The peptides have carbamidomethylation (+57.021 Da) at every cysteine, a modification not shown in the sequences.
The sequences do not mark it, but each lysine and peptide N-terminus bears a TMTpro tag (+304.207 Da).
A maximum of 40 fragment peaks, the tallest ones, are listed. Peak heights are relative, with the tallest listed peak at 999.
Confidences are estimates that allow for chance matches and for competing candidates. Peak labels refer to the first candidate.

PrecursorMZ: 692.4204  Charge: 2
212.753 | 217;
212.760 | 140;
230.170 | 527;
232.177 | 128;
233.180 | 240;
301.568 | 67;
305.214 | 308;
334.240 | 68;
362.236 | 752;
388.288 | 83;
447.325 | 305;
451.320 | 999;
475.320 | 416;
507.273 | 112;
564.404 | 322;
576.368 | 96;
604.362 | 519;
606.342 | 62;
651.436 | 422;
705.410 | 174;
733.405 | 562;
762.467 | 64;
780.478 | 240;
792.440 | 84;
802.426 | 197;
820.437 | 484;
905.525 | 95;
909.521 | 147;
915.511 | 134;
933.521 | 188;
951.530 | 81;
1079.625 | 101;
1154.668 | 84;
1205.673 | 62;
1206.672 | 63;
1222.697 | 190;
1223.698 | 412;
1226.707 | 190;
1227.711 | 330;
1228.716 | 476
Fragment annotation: 305.21: intact tag | 334.24: a1 | 362.24: b1 | 447.33: a2 | 451.32: y1 | 475.32: b2 | 564.40: y2 | 576.37: a3 | 604.36: b3 | 651.44: y3 | 705.41: a4 | 733.41: b4 | 762.47: y4-H2O | 780.48: y4 | 792.44: a5 | 802.43: b5-H2O | 820.44: b5 | 905.53: a6 | 909.52: y5 | 915.51: b6-H2O | 933.52: b6
Putative IDs:
1. GIEESLK (secure, 99%)
Formula: C49[13C]14H108N10[15N]4O19
Monoisotopic mass: 1382.8266 Da
Precursor mass error: -0.3 ppm
Share of listed intensity explained: 65%
Bond coverage: 6 of 6
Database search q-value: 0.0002
From protein: Hydroxyacyl-coenzyme A dehydrogenase, mitochondrial (Hadh, Q9WVK7)
Organism: Rattus norvegicus
Measured neutral mass: 1382.826 Da
Order taken from the database: none

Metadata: The sample analysed here came from Rattus norvegicus. Sample details: material: whole brain. Proteolysis was carried out with trypsin. Fragmentation: HCD; instrument: Orbitrap Fusion.